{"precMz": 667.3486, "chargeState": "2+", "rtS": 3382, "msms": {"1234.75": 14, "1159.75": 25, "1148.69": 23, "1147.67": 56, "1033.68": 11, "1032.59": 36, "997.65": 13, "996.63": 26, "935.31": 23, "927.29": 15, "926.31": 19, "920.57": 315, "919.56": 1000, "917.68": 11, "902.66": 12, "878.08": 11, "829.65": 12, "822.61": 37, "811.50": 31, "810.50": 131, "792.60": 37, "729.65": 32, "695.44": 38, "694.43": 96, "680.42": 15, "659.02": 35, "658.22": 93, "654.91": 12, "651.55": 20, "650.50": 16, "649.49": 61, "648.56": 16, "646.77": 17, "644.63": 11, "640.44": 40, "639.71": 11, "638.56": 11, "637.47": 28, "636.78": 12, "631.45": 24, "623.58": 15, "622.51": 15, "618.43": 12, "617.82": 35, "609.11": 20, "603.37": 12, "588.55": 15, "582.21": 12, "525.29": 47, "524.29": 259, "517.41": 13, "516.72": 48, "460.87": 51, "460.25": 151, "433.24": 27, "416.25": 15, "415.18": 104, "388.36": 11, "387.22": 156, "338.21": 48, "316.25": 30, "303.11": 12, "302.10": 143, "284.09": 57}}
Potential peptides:
#1 VSDLPQGIWYR | 99%
PTMs: none | Elemental formula: C62H92N16O17 | Theoretical neutral mass: 1332.6826 Da | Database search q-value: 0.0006 | Source protein: Radical SAM superfamily enzyme YgiQ, UPF0313 family (SAMN02745229_01317, A0A1M5XTU6) | Location: 157-167 | Species: Butyrivibrio fibrisolvens | Neutral mass: 1332.683 Da | Residues whose order the peaks leave open: none
Labelled peaks:
y7: 919.56
y7 13C: 920.57
y3: 524.29
a4: 387.22
y7 2+: 460.25
b3: 302.10
b8: 810.50
b4: 415.18
y5: 694.43
prec-H2O 2+: 658.22
b3-H2O: 284.09
y9: 1147.67
y2: 338.21
y3 13C: 525.29
b6: 640.44
y5 13C: 695.44
b8-H2O: 792.60
y6: 822.61
y8: 1032.59
y10 2+: 617.82
b8 13C: 811.50
y4: 637.47
b9: 996.63
b10: 1159.75
y9 13C: 1148.69
b4 13C: 416.25
b9 13C: 997.65
y4 13C: 638.56
y8 13C: 1033.68

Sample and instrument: Recorded for this sample: medium: YCFA medium. Proteolytic enzyme: trypsin. Fragmentation was carried out by CID. Fragment masses are of low resolution, good to about 0.5 m/z.